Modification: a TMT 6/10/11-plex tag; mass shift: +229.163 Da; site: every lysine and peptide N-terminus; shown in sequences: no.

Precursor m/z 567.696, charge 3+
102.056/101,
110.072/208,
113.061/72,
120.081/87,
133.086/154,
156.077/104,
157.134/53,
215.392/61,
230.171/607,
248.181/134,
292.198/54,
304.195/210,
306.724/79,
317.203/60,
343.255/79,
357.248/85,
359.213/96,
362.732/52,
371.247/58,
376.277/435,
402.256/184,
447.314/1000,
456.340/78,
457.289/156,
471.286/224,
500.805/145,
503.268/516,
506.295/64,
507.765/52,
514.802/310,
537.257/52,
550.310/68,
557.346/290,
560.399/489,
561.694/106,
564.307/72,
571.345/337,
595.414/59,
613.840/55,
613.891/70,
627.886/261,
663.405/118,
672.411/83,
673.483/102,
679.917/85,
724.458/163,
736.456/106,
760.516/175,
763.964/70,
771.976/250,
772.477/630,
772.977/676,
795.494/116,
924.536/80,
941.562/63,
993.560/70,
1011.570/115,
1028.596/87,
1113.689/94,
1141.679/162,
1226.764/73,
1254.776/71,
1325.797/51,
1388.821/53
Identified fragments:
y2: 447.314
cleaved tag: 230.171
y3: 560.399
y1: 376.277
b8(2+): 571.345
b7(2+): 514.802
b9(2+): 627.886
b6(2+): 471.286
y5: 760.516
b4-NH3: 724.458
b8: 1141.679
b10(2+): 663.405
b5-NH3: 795.494
b7-NH3: 1011.570
parent-H2O(3+): 561.694
y4: 673.483
immonium E: 102.056
a8: 1113.689
b7: 1028.596
y10(2+): 679.917
b6-NH3: 924.536
b1: 343.255
b3(2+): 306.724
b2: 456.340
a9: 1226.764
b9: 1254.776
b6: 941.562
b3-NH3: 595.414
b4(2+): 371.247
b4-NH3(2+): 362.732
b10: 1325.797
Ranking: {"LLREAESLIAK": "very high, 99%"}
Matched intensity: 54% | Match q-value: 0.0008 | Source protein: T-complex protein 1 subunit beta (CCT2, P78371) | Location: 109-119 | Organism: Homo sapiens | Cleavage: one end was not made by the enzyme

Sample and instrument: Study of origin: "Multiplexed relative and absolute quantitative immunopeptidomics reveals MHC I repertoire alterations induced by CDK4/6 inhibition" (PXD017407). In terms of species, the sample is from Homo sapiens. MHC class I peptides immunoprecipitated with heavy-labelled hipMHC standards added, size-exclusion filtered, TMT 6-plex labelled, SP3 cleanup; C18 trap and analytical capillary column, Q Exactive HF-X. Conditions of this sample: strain: SK-MEL-28; material: cultured cells; extract: MHC class I immunoprecipitated peptides. Proteolytic enzyme: trypsin. Method used for fragmentation: HCD.